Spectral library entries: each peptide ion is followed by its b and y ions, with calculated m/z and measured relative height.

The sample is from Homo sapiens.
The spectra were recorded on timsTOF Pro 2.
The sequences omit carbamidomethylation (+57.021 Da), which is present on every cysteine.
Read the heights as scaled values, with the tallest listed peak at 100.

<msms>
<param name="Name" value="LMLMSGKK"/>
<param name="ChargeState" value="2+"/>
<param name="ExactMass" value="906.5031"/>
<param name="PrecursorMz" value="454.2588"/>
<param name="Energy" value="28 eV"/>
<mz>358.216 419.261 550.302 663.386 794.426</mz>
<rel_int>73 63 93 100 33</rel_int>
<label>"b3" "y4" "y5" "y6" "y7"</label>
</msms>

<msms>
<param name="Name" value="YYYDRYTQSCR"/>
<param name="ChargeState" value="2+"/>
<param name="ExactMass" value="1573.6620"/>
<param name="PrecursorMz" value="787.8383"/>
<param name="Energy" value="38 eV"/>
<mz>327.134 422.182 550.240 651.288 761.325 814.351 924.389 1025.436 1240.527</mz>
<rel_int>42 39 76 46 19 37 80 100 36</rel_int>
<label>"b2" "y3" "y4" "y5" "b5" "y6" "b6" "b7" "b9"</label>
</msms>

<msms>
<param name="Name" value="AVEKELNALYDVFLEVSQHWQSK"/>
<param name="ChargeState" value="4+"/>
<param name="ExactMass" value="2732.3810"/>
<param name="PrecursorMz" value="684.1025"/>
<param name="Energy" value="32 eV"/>
<mz>343.174 362.203 428.232 450.720 548.283 557.293 564.775 621.317 670.377 685.342 694.852 744.386 784.420 801.899 813.400 855.457 883.431 900.432 939.973 968.541 1032.513 1128.543 1131.604 1241.627 1388.696</mz>
<rel_int>61 38 25 28 64 30 41 100 36 19 34 35 42 74 10 73 54 10 19 20 22 10 10 47 71</rel_int>
<label>"y5^2" "y3" "b8^2" "y7^2" "y4" "b5" "y9^2" "y10^2" "b6" "y5" "y11^2" "y12^2" "b7" "y13^2" "y6" "b8" "y14^2" "y7" "y15^2" "b9" "y17^2" "y9" "b10" "y10" "y11"</label>
</msms>

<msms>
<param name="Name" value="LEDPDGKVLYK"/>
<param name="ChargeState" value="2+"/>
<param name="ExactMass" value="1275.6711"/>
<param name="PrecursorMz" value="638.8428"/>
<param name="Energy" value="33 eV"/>
<mz>310.176 358.161 423.260 522.329 570.241 707.445 822.472 854.425 919.525 967.509 1034.552</mz>
<rel_int>88 94 100 56 98 23 44 44 27 21 65</rel_int>
<label>"y2" "b3" "y3" "y4" "b5" "y6" "y7" "b8" "y8" "b9" "y9"</label>
</msms>

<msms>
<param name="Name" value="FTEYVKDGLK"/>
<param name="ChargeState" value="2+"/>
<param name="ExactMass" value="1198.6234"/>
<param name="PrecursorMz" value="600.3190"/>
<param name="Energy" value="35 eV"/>
<mz>317.218 378.166 432.245 560.340 659.409 822.472 951.515 1052.562 1053.525</mz>
<rel_int>18 60 72 100 95 92 35 46 38</rel_int>
<label>"y3" "b3" "y4" "y5" "y6" "y7" "y8" "y9" "b9"</label>
</msms>

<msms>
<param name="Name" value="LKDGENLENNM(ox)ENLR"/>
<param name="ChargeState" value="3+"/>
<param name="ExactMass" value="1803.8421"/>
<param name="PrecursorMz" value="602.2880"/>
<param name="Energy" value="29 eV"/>
<mz>242.186 357.213 724.825 782.339 846.386 1148.536</mz>
<rel_int>35 100 62 28 16 13</rel_int>
<label>"b2" "b3" "y12^2" "y13^2" "y14^2" "y9"</label>
</msms>

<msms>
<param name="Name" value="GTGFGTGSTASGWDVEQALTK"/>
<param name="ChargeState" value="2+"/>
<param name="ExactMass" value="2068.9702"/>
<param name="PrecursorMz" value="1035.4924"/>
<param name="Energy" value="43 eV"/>
<mz>432.282 560.340 689.383 766.337 788.451 903.478 1089.557 1146.579 1233.611 1304.648 1405.696 1549.749</mz>
<rel_int>48 15 39 76 39 82 62 33 100 50 39 68</rel_int>
<label>"y4" "y5" "y6" "b9" "y7" "y8" "y9" "y10" "y11" "y12" "y13" "y15"</label>
</msms>

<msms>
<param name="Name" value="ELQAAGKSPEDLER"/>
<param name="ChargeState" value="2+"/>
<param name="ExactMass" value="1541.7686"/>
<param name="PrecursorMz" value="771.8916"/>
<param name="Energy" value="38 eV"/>
<mz>371.193 417.246 442.230 513.267 532.273 570.288 698.383 758.368 845.400 973.495 1011.511 1030.516 1101.553 1126.537 1172.591 1300.649</mz>
<rel_int>71 88 56 100 58 48 21 39 73 66 34 72 54 47 79 35</rel_int>
<label>"b3" "y3" "b4" "b5" "y4" "b6" "b7" "y6" "y7" "y8" "b10" "y9" "y10" "b11" "y11" "y12"</label>
</msms>

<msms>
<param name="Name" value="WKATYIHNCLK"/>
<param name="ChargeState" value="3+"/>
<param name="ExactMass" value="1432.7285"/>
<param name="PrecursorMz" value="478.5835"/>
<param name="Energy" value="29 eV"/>
<mz>260.197 336.168 420.228 474.242 524.766 534.270 560.284 671.329 763.414 784.413 900.473 947.477 1048.524</mz>
<rel_int>51 46 57 100 35 50 12 85 26 61 12 27 38</rel_int>
<label>"y2" "y5^2" "y3" "y7^2" "y8^2" "y4" "y9^2" "y5" "b6" "y6" "b7" "y7" "y8"</label>
</msms>

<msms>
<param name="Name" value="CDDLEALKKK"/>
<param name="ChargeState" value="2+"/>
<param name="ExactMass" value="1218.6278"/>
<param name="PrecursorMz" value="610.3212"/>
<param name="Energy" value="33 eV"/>
<mz>275.208 276.065 391.092 403.303 504.176 516.387 587.424 633.218 704.256 716.466 817.340 829.551 944.578 1059.604 1073.530</mz>
<rel_int>60 43 50 29 10 39 60 40 24 100 13 10 61 34 25</rel_int>
<label>"y2" "b2" "b3" "y3" "b4" "y4" "y5" "b5" "b6" "y6" "b7" "y7" "y8" "y9" "b9"</label>
</msms>

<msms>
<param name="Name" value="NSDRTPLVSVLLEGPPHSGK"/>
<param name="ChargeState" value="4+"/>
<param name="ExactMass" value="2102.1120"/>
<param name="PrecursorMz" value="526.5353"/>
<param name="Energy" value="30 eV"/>
<mz>287.633 291.166 340.180 392.701 404.701 428.225 442.235 473.210 517.785 525.278 574.258 622.331 679.352 784.395 808.395 838.454 883.463 921.479 970.495 1034.563 1069.564 1182.648 1220.663</mz>
<rel_int>93 31 49 46 66 75 26 12 92 33 100 89 72 34 87 67 12 58 53 14 58 13 12</rel_int>
<label>"b5^2" "y3" "y7^2" "b7^2" "y8^2" "y4" "b8^2" "b4" "y10^2" "y5" "b5" "y6" "y7" "b7" "y8" "b16^2" "b8" "y9" "b9" "y10" "b10" "b11" "y12"</label>
</msms>

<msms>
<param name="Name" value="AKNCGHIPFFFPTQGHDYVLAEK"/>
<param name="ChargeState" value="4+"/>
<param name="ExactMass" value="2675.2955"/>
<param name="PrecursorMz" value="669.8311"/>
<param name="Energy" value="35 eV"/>
<mz>314.182 334.650 347.193 439.719 487.751 516.261 531.234 580.291 586.787 668.293 679.341 781.377 826.409 1159.574 1357.675 1504.743</mz>
<rel_int>59 48 56 48 24 100 35 66 26 24 83 10 73 22 11 20</rel_int>
<label>"b3" "b6^2" "y3" "b8^2" "y8^2" "y9^2" "b5" "y10^2" "b10^2" "b6" "y12^2" "b7" "y14^2" "y10" "y12" "y13"</label>
</msms>

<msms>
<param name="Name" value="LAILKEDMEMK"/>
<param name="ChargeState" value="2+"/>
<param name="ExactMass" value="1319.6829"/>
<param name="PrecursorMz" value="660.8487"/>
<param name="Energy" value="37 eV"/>
<mz>185.128 278.153 298.213 411.297 538.236 653.263 782.306 783.461 910.401 1023.485 1043.544 1136.569 1207.606</mz>
<rel_int>68 61 68 16 49 69 100 40 32 29 14 73 57</rel_int>
<label>"b2" "y2" "b3" "b4" "y4" "y5" "y6" "b7" "y7" "y8" "b9" "y9" "y10"</label>
</msms>